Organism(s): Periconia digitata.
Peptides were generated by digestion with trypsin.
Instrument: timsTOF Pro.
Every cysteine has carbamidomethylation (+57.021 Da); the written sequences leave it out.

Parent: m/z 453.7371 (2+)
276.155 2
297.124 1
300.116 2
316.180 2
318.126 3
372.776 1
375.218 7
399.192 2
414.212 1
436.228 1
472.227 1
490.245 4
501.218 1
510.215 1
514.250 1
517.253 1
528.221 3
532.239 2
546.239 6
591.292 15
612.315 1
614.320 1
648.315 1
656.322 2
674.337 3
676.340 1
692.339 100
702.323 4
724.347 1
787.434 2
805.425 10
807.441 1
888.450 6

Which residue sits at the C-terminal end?
K, that is, lysine.

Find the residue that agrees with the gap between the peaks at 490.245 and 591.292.
Here the gap is 101.047, a match for threonine (T) with its residue mass of 101.048.

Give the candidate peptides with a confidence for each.
TLTTDVEK
Certainty: confident, 99%

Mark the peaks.
276.16 (y(2)), 300.12 (internal TTD-H2O), 316.18 (b(3)), 318.13 (internal TTD), 375.22 (y(3)), 472.23 (y(4)-H2O), 490.25 (y(4)), 514.25 (b(5)-H2O), 591.29 (y(5)), 674.34 (y(6)-H2O), 692.34 (y(6)), 805.43 (y(7))

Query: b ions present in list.
b3.

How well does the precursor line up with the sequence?
m/z calculated: 453.7426. Resulting error: -12.0 ppm.

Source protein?
Uncharacterized protein (PDIGIT_LOCUS7175, A0A9W4UFV2), residues 1032 to 1039.